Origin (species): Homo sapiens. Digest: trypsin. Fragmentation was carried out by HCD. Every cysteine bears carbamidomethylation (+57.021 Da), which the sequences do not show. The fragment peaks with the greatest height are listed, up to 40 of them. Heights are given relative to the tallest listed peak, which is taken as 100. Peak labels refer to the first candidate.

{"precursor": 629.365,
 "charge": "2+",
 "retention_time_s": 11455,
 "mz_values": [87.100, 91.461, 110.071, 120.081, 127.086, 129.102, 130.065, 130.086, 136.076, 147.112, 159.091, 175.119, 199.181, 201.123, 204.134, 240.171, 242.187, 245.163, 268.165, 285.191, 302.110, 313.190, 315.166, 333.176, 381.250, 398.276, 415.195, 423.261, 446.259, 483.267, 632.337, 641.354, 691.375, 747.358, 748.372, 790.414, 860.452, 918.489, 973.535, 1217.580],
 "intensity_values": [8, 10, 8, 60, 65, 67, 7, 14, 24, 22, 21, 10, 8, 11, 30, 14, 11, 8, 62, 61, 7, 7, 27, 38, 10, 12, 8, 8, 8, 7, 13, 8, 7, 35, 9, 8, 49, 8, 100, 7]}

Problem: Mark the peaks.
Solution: y1+ (147.112), y2+ (204.134), y3+ (333.176), y4+ (446.259), y5+ (632.337), y6+ (747.358), y7+ (860.452), y8+ (973.535), b2+ (285.191), b3+ (398.276), y1-NH3+ (130.086), y3-H2O+ (315.166), b2-NH3+ (268.165), b3-NH3+ (381.250), a1+ (129.102), internal-KL (242.187), internal-DW (302.110), internal-LDW (415.195), Imm-W (159.091)

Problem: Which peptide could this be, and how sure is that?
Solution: (+43.01)-LKLLDWIEGK (99%)

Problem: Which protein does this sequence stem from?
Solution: Cyclin-G-associated kinase (GAK, O14976), residues 1218 to 1227.

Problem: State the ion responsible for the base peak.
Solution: m/z 973.535 is labelled y8+, which refers to the last 8 residues (LLDWIEGK), charge 1+.

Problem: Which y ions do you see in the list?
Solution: y1, y2, y3, y4, y5, y6, y7 and y8.

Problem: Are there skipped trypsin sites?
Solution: 1 missed, following K2.